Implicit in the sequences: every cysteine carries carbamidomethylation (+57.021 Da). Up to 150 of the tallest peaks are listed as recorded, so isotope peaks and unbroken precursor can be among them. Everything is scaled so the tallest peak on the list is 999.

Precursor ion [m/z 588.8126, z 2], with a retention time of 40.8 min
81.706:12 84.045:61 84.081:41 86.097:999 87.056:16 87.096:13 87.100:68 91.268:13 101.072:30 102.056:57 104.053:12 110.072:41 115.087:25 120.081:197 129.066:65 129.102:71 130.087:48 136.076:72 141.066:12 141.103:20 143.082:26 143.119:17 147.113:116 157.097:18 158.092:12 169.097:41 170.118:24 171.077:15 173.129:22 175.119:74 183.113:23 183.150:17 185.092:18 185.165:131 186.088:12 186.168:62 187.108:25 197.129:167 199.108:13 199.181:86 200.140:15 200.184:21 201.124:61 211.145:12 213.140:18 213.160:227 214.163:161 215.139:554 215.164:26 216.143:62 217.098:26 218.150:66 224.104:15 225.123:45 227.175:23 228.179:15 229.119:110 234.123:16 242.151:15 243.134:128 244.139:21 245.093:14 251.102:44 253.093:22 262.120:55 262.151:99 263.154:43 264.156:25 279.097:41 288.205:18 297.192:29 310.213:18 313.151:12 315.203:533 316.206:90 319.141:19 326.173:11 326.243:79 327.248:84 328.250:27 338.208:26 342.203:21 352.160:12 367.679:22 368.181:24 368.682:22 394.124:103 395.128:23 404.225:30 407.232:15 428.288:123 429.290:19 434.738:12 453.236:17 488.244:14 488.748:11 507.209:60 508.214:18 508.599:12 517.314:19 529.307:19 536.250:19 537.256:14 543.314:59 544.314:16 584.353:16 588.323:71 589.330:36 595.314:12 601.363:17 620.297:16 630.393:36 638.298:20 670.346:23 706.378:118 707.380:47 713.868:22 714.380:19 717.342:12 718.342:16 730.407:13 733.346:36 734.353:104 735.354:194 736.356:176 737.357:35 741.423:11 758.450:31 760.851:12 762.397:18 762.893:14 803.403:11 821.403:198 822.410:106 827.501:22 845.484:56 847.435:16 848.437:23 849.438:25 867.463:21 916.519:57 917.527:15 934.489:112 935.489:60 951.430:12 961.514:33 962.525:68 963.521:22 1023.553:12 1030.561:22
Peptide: EIIDYDLPAK
Confidence in the match: 99%
PTMs: none; Molecular formula: C54H85N11O18; Explained intensity: 56%; Cleavages seen: 8 of 9; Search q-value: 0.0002; Stretches of unproven order: E1-I2
Ions assigned: 84.045 imm. E-H2O, 84.081 imm. K-NH3, 86.097 imm. L/I, 87.100 imm. L/I M+1, 102.056 a1, 129.102 y1-H2O, 130.087 y1-NH3, 136.076 imm. Y, 141.103 internal PA-CO, 147.113 y1, 169.097 internal PA, 183.150 internal LP-CO, 199.181 internal II-CO, 200.140 y2-H2O, 200.184 internal II-CO M+1, 201.124 y2-NH3, 211.145 internal LP, 215.139 a2, 216.143 a2 M+1, 218.150 y2, 225.123 b2-H2O, 227.175 internal II, 229.119 internal ID, 243.134 b2, 244.139 b2 M+1, 251.102 internal DY-CO, 279.097 internal DY, 297.192 y3-H2O, 315.203 y3, 316.206 y3 M+1, 326.173 internal DLP, 338.208 b3-H2O, 342.203 internal IID, 394.124 internal DYD, 395.128 internal DYD M+1, 428.288 y4, 429.290 y4 M+1, 453.236 b4-H2O, 507.209 internal IDYD, 508.214 internal IDYD M+1, 543.314 y5, 544.314 y5 M+1, 706.378 y6, 707.380 y6 M+1, 821.403 y7, 822.410 y7 M+1, 934.489 y8, 935.489 y8 M+1

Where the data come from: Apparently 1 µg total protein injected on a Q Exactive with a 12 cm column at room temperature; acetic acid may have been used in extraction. Digestion enzyme: trypsin. Fragmentation used: HCD.